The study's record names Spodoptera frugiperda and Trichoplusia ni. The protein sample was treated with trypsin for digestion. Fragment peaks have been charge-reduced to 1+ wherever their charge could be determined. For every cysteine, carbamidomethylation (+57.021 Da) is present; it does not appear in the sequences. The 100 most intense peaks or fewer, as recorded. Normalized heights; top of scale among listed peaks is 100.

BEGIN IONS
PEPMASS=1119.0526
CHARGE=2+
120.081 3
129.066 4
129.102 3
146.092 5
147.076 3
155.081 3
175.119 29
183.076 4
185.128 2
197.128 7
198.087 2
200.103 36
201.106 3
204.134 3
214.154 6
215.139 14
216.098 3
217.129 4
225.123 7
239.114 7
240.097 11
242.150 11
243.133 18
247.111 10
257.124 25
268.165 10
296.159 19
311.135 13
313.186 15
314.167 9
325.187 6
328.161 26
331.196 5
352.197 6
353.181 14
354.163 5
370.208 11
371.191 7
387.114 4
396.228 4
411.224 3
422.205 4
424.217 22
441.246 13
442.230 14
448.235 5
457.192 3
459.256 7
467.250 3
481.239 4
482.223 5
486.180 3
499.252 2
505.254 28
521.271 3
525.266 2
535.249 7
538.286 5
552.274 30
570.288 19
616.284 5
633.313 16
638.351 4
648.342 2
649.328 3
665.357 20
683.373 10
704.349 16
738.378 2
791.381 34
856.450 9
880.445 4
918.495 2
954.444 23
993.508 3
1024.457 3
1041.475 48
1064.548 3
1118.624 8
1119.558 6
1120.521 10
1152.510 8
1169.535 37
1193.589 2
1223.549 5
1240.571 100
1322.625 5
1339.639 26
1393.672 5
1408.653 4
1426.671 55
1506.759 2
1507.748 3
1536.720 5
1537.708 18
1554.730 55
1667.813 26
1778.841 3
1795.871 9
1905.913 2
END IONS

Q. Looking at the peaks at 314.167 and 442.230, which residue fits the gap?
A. For a gap of 128.063, the match is glutamine (Q), with residue mass 128.059.

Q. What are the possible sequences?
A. ELAQQIQSVAQSYSAQGCIR
Confidence: 99%

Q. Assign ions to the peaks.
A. y1+ = 175.119; LA internal = 185.128; QS-H2O internal = 198.087; AQ internal = 200.103; AQ internal isotope = 201.106; QI-CO internal = 214.154; a2+ = 215.139; QS internal = 216.098; b2-H2O+ = 225.123; QI internal = 242.150; b2+ = 243.133; QQ internal = 257.124; b3-H2O+ = 296.159; LAQ internal = 313.186; b3+ = 314.167; AQQ internal = 328.161; QQI internal = 370.208; b4-H2O+ = 424.217; LAQQ internal = 441.246; b4+ = 442.230; y3+ = 448.235; y4+ = 505.254; b5-H2O+ = 552.274; b5+ = 570.288; y5-NH3+ = 616.284; y5+ = 633.313; b6-H2O+ = 665.357; b6+ = 683.373; y6+ = 704.349; y7+ = 791.381; b8-H2O+ = 880.445; y8+ = 954.444; y9-NH3+ = 1024.457; y9+ = 1041.475; y10-NH3+ = 1152.510; y10+ = 1169.535; y11-NH3+ = 1223.549; y11+ = 1240.571; y12-NH3+ = 1322.625; y12+ = 1339.639; y13-H2O+ = 1408.653; y13+ = 1426.671; y14-H2O+ = 1536.720; y14-NH3+ = 1537.708; y14+ = 1554.730; y15+ = 1667.813; y16-NH3+ = 1778.841; y16+ = 1795.871; y17-H2O+ = 1905.913